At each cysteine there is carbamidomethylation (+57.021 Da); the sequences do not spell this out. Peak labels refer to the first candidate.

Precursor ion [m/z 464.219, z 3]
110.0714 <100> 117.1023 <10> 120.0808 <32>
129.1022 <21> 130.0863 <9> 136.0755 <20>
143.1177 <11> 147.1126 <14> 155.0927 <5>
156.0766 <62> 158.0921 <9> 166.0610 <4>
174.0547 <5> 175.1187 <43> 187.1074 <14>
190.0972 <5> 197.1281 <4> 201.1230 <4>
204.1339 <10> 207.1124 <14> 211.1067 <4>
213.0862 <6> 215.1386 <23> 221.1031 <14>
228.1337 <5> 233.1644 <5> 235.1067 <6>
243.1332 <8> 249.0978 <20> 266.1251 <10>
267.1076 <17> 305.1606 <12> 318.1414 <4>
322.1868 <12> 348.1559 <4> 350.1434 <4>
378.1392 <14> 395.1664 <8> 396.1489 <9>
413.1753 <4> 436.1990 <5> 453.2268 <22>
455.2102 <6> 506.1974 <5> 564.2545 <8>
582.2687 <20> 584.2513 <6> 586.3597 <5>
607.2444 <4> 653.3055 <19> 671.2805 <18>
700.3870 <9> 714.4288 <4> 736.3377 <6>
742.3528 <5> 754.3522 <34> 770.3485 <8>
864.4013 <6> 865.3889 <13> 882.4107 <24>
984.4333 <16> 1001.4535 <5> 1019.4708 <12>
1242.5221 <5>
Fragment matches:
Imm-H: 110.0714
Imm-F: 120.0808
y1-NH3: 158.0921
y1: 175.1187
a2: 215.1386
b2: 243.1332
int. EH-H2O: 249.0978
int. HQ: 266.1251
int. EH: 267.1076
y2-NH3: 305.1606
y2: 322.1868
int. EEH-H2O: 378.1392
int. EHQ: 395.1664
int. EEH: 396.1489
y3-NH3: 436.1990
y3: 453.2268
y4-H2O: 564.2545
y4: 582.2687
y5: 653.3055
y6-H2O: 736.3377
y6: 754.3522
y7-H2O: 864.4013
y7-NH3: 865.3889
y7: 882.4107
y8-H2O: 1001.4535
y8: 1019.4708
Call: LEEHQTAEMFR
Confidence: 99%
PTMs: none
Theoretical neutral mass: 1389.6347 Da
Share of listed intensity explained: 57%
Bonds covered: 9 of 10
Precursor neutral mass: 1389.635 Da

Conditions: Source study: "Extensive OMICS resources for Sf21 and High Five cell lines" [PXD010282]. Species in the dataset: Spodoptera frugiperda and Trichoplusia ni. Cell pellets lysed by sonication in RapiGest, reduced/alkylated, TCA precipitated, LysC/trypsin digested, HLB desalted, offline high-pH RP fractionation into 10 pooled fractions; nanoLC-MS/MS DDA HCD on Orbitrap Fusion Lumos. Sample details: strain: Sf21; material: cells; extract: tryptic peptides, high pH reversed-phase prefractionated; method: MaxQuant Andromeda peak list, HCD FTMS. Peptides were generated by digestion with trypsin. Fragment peaks have been charge-reduced to 1+ wherever their charge could be determined.